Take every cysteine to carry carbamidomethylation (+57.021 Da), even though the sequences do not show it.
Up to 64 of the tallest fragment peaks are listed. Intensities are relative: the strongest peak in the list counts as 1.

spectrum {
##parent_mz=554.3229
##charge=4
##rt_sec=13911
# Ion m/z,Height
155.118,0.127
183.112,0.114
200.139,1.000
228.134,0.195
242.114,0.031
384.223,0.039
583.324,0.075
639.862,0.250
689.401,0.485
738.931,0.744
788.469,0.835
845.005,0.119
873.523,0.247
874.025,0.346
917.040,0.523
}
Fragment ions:
- 583.32: y10++
- 639.86: y11++
- 689.40: y12++
- 738.93: y13++
- 788.47: y14++
- 845.01: y15++
- 873.52: y16++
- 917.04: y17++
- 228.13: b2
- 200.14: a2
- 242.11: GPS internal
- 874.03: y16++ isotope
Peptide: NIGPSGLVVVIVREDLLGHAR - uncertain, 45%; else NIGPSGLVVVIVREDLIGHAR - uncertain, 45%

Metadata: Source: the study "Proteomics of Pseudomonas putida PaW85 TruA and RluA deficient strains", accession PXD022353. The sample is from Pseudomonas putida KT2440. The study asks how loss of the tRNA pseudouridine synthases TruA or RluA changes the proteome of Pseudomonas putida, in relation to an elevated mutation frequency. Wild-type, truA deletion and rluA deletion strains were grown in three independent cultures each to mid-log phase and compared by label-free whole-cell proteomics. The sample: strain: PaW85 (KT2440 isogenic); material: whole cells; genotype: truA deletion; medium: M9 glucose + casamino acids; time: mid-log phase. Proteins were proteolysed with trypsin. For these measurements the instrument was LTQ Orbitrap XL.